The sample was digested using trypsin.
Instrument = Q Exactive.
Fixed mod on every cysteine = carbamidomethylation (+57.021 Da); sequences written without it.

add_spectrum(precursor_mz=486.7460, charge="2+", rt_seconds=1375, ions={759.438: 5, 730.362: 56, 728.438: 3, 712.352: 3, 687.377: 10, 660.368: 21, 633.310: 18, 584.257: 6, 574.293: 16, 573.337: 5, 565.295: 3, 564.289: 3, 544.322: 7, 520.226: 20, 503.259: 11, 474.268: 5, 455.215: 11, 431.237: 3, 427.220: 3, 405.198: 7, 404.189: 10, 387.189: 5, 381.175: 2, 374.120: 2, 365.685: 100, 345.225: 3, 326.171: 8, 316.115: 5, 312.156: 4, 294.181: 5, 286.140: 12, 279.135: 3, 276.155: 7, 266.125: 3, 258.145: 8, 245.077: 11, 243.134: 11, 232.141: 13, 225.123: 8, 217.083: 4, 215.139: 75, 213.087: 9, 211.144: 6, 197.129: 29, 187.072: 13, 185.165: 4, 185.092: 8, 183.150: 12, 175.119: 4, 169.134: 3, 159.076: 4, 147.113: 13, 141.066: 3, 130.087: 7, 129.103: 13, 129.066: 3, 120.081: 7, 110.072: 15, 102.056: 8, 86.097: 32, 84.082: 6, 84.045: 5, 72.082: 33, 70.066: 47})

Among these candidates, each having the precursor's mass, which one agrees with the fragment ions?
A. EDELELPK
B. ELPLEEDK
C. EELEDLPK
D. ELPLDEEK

Answer D: ELPLDEEK.

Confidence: high, 90%
Peak assignments: 147.113 y1 +K; 276.155 y2 +E; 405.198 y3 +E; 520.226 y4 +D; 633.310 y5 +L; 730.362 y6 +P; 365.685 y6++; 243.134 b2 +EL; 129.103 y1-H2O; 130.087 y1-NH3; 258.145 y2-H2O; 387.189 y3-H2O; 712.352 y6-H2O; 225.123 b2-H2O; 102.056 a1; 215.139 a2; 183.150 int(LP-CO); 211.144 int(LP); 217.083 int(DE-CO); 245.077 int(DE); 326.171 int(PLD); 374.120 int(DEE); 455.215 int(PLDE); 584.257 int(PLDEE); 70.066 immonium P; 84.045 immonium E-H2O; 84.082 immonium K-NH3; 86.097 immonium L/I